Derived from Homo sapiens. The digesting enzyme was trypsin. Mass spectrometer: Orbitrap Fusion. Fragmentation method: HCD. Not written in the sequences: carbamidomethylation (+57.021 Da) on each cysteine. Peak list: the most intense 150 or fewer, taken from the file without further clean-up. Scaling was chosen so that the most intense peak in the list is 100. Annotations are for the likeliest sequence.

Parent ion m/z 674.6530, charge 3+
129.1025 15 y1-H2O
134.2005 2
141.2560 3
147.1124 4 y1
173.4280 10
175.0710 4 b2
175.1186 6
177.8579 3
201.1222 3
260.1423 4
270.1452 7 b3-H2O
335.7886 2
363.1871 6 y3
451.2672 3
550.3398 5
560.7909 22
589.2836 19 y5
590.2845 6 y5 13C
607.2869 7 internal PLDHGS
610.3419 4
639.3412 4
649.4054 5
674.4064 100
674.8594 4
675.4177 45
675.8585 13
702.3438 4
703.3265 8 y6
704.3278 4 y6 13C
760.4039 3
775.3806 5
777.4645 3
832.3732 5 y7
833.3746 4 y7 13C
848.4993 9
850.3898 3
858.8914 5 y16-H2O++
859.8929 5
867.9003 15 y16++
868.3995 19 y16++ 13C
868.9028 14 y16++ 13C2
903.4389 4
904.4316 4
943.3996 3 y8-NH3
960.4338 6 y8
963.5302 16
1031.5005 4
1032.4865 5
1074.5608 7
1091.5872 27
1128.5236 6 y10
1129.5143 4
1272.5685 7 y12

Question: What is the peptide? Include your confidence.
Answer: SSLPLDHGSPAQENPESEK
Probability: 99%

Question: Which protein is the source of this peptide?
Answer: DENN domain-containing protein 4C (DENND4C, Q5VZ89), residues 1277 to 1295.

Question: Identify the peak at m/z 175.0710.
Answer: You are looking at b2 at m/z 175.0710, which corresponds to the first 2 residues (SS), charge 1+.

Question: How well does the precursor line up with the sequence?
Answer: That is an error of +1.7 ppm, since the calculated m/z is 674.6519.

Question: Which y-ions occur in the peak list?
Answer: y1, y3, y5, y6, y7, y8, y10, y12 and y16.